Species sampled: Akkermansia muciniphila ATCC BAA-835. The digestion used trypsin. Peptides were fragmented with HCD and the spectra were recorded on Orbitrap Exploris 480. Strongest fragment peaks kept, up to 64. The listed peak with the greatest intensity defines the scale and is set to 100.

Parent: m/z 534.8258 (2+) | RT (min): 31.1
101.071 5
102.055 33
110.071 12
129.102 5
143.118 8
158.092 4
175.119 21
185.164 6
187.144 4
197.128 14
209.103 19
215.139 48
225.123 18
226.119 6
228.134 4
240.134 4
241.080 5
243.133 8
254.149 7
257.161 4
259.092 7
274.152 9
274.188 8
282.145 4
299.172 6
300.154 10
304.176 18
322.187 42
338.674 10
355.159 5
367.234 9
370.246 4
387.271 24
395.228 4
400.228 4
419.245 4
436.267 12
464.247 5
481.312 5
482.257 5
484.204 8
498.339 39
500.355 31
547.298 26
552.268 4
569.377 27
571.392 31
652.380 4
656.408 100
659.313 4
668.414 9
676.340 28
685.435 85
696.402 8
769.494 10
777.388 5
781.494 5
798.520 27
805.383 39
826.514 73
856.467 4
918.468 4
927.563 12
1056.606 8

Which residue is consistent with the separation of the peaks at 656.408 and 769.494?
Taking the difference yields 113.086, in agreement with leucine or isoleucine (L/I), residue mass 113.084.

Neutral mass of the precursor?
1067.637 Da, where the mass equals 2 times (m/z − 1.00728).

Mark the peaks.
m/z 175.119: y1 +R
m/z 498.339: y4 +PIL
m/z 569.377: y5 +A
m/z 656.408: y6 +S
m/z 769.494: y7 +L
m/z 826.514: y8 +G
m/z 243.133: b2 +EL
m/z 300.154: b3 +G
m/z 158.092: y1-NH3
m/z 481.312: y4-NH3
m/z 225.123: b2-H2O
m/z 282.145: b3-H2O
m/z 395.228: b4-H2O
m/z 482.257: b5-H2O
m/z 102.055: a1
m/z 215.139: a2

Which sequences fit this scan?
#1 ELGLSAPILR (almost certain)
Likely co-fragmented peptide: HALPQEEINALLVR (3+), giving b2 209.103, y2 274.188, b3 322.187, y3 387.271, y4 500.355, b5 547.298, y5 571.392, b6 676.340, y6 685.435, y7 798.520, b7 805.383, b8 918.468, y8 927.563, y9 1056.606